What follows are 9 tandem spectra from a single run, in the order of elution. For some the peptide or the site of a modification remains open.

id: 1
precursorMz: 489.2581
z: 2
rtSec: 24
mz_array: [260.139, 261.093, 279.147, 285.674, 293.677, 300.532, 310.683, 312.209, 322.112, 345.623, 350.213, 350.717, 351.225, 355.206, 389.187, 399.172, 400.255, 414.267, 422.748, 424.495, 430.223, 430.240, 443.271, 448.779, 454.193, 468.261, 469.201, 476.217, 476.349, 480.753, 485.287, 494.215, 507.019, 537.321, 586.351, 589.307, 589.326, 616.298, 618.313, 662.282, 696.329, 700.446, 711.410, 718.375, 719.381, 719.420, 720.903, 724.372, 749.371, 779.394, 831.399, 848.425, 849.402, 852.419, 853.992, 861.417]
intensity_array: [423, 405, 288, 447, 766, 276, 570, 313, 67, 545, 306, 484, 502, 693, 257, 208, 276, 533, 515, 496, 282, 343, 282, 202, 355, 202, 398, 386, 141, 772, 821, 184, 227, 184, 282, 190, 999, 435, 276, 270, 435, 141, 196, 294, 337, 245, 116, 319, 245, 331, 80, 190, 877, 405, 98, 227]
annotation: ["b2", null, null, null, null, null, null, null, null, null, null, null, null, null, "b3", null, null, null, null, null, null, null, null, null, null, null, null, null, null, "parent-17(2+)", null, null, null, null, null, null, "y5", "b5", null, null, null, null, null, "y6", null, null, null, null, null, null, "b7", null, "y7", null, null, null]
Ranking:
* KMENINTK, 95%
Error: +0.5 ppm

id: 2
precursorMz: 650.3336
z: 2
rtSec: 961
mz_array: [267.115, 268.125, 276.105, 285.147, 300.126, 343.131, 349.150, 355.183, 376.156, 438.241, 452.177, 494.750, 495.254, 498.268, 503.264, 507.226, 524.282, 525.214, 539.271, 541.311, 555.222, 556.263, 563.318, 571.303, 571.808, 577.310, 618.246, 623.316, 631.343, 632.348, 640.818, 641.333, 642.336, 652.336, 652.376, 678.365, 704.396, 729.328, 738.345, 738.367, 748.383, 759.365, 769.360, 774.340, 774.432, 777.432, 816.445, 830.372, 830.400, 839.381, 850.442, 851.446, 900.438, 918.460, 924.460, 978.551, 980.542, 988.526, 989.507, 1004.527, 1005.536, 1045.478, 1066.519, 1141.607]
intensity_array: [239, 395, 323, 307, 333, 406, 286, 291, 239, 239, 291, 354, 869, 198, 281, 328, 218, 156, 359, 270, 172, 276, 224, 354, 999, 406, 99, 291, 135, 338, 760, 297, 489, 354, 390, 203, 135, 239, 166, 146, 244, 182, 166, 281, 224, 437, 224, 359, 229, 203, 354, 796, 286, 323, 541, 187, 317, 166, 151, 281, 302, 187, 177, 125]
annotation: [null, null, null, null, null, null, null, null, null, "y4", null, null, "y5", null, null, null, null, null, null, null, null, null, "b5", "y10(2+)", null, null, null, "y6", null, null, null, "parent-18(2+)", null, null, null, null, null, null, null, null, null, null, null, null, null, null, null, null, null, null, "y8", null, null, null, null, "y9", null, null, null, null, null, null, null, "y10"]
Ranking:
* SAYKLNQGYGAK, 90%
Error: -7.1 ppm

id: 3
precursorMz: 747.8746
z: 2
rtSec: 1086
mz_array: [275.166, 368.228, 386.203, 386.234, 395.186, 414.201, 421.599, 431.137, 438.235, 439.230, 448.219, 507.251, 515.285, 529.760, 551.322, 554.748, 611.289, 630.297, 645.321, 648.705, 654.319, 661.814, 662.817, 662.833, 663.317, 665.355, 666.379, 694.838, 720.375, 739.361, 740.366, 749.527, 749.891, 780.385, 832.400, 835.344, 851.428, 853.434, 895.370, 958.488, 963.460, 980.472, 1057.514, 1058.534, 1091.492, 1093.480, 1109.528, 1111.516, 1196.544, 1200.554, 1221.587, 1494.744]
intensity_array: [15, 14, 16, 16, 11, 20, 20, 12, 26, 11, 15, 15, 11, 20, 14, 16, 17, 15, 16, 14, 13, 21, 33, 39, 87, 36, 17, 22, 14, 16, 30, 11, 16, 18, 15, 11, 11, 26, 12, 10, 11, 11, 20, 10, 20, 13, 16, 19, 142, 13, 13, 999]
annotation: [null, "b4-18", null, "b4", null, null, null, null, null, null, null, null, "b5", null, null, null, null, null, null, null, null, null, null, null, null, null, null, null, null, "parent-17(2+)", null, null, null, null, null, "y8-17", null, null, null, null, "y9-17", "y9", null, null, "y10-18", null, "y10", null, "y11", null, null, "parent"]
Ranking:
* KGLSEKGIGM(ox)SDEK, 60%

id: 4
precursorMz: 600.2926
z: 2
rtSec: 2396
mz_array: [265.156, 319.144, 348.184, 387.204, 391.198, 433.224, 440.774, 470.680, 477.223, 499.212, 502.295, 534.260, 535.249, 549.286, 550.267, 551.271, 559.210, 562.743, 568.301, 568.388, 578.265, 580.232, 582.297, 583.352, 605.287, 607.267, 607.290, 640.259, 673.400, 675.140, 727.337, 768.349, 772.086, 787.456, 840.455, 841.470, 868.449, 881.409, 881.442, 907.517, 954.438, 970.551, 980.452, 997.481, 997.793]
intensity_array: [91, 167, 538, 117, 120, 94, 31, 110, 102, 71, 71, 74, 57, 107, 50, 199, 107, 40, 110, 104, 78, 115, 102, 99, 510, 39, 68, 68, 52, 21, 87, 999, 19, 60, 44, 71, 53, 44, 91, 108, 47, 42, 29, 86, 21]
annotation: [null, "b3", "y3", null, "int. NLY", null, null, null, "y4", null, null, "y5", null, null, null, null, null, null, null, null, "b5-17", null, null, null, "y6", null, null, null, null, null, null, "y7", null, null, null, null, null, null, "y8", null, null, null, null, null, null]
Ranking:
* GFNLYAGENSK, 99%
Error: +7.3 ppm

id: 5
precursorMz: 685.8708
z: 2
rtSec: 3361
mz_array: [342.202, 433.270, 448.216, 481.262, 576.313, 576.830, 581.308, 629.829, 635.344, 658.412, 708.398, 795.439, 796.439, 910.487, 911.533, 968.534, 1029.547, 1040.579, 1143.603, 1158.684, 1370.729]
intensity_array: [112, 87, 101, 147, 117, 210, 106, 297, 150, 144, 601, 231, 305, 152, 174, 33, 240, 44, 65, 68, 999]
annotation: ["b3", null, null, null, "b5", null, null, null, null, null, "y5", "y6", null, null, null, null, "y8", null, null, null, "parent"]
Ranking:
* LDLAYSYLERK, 90%
Error: +2.1 ppm

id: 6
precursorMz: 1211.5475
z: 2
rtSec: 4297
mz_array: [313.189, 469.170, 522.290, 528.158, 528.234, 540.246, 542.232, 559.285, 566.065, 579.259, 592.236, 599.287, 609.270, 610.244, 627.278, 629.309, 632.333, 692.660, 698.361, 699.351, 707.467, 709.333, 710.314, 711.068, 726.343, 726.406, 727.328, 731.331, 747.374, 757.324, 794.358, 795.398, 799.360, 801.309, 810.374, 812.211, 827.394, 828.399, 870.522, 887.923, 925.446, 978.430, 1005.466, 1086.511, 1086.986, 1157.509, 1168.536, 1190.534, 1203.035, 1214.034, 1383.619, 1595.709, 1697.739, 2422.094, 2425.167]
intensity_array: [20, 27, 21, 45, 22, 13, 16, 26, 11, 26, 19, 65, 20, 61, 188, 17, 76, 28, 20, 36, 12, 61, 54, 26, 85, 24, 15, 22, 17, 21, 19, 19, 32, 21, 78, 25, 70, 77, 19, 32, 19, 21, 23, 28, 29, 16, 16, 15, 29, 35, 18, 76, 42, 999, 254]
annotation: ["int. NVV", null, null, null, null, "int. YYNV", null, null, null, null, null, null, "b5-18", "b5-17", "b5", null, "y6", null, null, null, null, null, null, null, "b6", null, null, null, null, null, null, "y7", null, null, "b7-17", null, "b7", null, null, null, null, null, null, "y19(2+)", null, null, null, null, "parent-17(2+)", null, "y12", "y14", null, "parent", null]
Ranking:
* SYYNVVTPDDIC(cam)AEYGADTLR, 90%
Error: +0.4 ppm

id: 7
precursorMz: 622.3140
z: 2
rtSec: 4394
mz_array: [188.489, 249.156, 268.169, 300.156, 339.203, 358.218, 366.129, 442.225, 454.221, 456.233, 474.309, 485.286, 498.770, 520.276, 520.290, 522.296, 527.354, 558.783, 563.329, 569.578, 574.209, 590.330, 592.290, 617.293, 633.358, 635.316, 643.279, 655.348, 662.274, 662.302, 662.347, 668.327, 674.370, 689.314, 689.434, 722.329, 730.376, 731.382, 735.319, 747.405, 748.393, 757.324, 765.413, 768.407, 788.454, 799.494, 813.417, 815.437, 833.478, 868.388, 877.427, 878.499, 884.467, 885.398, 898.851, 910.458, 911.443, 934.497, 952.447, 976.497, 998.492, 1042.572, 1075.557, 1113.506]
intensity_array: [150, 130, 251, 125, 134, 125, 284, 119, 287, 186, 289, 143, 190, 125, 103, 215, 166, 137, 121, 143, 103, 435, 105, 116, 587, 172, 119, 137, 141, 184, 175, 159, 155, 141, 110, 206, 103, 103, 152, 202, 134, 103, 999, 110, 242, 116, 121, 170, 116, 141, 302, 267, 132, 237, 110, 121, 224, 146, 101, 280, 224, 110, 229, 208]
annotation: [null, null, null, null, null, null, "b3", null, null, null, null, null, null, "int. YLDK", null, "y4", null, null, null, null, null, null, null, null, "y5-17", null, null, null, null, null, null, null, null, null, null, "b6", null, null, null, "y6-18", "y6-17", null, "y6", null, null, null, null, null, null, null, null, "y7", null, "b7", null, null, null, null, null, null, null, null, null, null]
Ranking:
* SDYLDKYLNI, 99%
Error: +0.2 ppm

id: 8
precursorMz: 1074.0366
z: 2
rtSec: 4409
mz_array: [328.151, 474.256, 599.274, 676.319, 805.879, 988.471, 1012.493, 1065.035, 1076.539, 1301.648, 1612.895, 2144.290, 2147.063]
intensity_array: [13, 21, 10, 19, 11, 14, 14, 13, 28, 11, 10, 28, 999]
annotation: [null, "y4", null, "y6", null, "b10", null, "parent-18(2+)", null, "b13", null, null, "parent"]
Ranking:
* GVDAGDRFLGELAGISDPETK, 60%

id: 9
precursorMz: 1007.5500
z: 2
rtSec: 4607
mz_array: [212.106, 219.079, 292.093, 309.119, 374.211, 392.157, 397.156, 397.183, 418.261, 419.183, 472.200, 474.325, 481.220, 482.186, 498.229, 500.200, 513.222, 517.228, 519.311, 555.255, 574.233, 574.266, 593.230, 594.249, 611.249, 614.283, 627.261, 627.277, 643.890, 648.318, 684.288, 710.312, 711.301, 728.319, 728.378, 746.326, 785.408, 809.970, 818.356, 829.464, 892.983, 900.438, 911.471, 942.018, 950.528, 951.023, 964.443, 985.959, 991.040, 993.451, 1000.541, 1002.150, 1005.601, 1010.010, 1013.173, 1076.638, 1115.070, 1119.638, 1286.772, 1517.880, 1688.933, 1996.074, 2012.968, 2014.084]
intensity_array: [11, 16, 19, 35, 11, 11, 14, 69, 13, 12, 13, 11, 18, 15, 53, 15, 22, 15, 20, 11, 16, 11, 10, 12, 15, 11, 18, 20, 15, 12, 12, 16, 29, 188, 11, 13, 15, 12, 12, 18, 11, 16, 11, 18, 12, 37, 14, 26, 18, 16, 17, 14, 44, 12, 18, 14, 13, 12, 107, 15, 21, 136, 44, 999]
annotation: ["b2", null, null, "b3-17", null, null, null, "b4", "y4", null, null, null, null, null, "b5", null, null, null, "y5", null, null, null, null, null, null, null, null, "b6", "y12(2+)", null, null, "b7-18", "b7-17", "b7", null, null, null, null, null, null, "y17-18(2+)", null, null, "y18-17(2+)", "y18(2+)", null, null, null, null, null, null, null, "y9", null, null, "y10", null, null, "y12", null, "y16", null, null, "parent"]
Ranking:
* NPNATETPLAPYLLTGTLK, 99%
Error: +3.6 ppm

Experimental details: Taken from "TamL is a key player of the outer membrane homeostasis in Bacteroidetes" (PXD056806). The sample was prepared from Flavobacterium johnsoniae. Experimental condition: medium: CYE medium. Proteolysis: trypsin. Mass spectrometer used: timsTOF Pro.